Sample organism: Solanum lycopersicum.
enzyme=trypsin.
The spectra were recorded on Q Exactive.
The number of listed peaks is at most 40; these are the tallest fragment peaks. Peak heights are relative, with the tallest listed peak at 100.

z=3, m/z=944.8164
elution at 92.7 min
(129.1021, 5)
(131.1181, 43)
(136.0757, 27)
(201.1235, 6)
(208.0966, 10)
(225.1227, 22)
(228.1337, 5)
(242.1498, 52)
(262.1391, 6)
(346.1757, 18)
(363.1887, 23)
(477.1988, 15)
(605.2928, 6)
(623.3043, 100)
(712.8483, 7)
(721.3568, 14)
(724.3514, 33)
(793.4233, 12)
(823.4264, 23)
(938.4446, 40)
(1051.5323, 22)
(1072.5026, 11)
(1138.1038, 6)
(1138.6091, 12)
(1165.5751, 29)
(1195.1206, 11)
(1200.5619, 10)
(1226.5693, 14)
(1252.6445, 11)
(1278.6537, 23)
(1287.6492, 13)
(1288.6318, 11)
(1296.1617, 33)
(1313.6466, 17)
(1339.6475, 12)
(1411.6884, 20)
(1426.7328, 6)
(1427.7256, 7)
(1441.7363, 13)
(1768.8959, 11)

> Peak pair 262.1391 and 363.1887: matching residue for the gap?
The difference is 101.0496, which corresponds to threonine (T), residue mass 101.0477.

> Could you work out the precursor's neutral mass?
The value is 2831.427 Da, the product of (m/z − 1.00728) and 3.

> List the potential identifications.
1. LQSDNGTVNRVEQLLNLDVTPYTDK	99%

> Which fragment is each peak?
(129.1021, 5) [y1-H2O]
(131.1181, 43) [?]
(136.0757, 27) [imm. Y]
(201.1235, 6) [int. TV]
(208.0966, 10) [?]
(225.1227, 22) [b2-NH3]
(228.1337, 5) [int. LN]
(242.1498, 52) [b2]
(262.1391, 6) [y2]
(346.1757, 18) [?]
(363.1887, 23) [y3]
(477.1988, 15) [int. PYTD]
(605.2928, 6) [y5-H2O]
(623.3043, 100) [y5]
(712.8483, 7) [b13-NH3^2+]
(721.3568, 14) [b13^2+]
(724.3514, 33) [y6]
(793.4233, 12) [?]
(823.4264, 23) [y7]
(938.4446, 40) [y8]
(1051.5323, 22) [y9]
(1072.5026, 11) [?]
(1138.1038, 6) [y20^2+]
(1138.6091, 12) [y20^2+ isotope]
(1165.5751, 29) [y10]
(1195.1206, 11) [y21^2+]
(1200.5619, 10) [?]
(1226.5693, 14) [?]
(1252.6445, 11) [y22^2+]
(1278.6537, 23) [y11]
(1287.6492, 13) [y23-NH3^2+]
(1288.6318, 11) [?]
(1296.1617, 33) [y23^2+]
(1313.6466, 17) [b12]
(1339.6475, 12) [?]
(1411.6884, 20) [?]
(1426.7328, 6) [?]
(1427.7256, 7) [?]
(1441.7363, 13) [?]
(1768.8959, 11) [?]

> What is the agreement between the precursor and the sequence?
The error is -1.0 ppm relative to the theoretical m/z of 944.8173.

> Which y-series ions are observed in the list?
y2, y3, y5, y6, y7, y8, y9, y10, y11, y20, y21, y22 and y23.

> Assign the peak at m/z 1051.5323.
The peak at m/z 1051.5323 comes from y9, that is, the last 9 residues (LDVTPYTDK), charge 1+.

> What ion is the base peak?
m/z 623.3043 is due to y5, that is, the last 5 residues (PYTDK), charge 1+.